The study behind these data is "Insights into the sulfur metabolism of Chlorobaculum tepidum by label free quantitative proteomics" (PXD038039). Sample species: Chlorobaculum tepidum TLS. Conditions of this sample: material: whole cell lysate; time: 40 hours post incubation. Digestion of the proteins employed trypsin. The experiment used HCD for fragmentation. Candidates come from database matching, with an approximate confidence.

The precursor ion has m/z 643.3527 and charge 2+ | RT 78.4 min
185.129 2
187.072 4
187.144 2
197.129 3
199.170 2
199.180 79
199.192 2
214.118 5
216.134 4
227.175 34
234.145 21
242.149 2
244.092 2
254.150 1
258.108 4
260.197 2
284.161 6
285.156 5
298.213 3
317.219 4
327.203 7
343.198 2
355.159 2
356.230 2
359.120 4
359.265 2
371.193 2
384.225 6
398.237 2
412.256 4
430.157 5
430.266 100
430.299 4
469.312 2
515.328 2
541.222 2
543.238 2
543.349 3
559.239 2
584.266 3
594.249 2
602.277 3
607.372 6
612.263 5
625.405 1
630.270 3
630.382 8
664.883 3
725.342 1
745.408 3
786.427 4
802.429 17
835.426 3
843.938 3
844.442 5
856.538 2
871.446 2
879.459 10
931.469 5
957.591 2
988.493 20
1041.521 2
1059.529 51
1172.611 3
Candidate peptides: {"IIAGEGDSIPVSK": "99%"}
Modified residues: none
Precursor error: -1.3 ppm
Organism: Chlorobaculum tepidum
Neutral mass: 1284.691 Da
Peak labels: 185.129 (int(IA)); 187.072 (int(GE)); 197.129 (int(PV)); 199.180 (a_2); 216.134 (y_2-H2O); 227.175 (b_2); 234.145 (y_2); 242.149 (int(IAG)); 244.092 (int(GEG)); 258.108 (int(AGE)); 284.161 (int(PVS)); 298.213 (b_3); 359.120 (int(GEGD)); 371.193 (int(IAGE)); 412.256 (y_4-H2O); 430.266 (y_4); 543.349 (y_5); 630.382 (y_6); 725.342 (b_8-H2O); 745.408 (y_7); 802.429 (y_8); 931.469 (y_9); 988.493 (y_10); 1041.521 (y_11-H2O); 1059.529 (y_11); 1172.611 (y_12)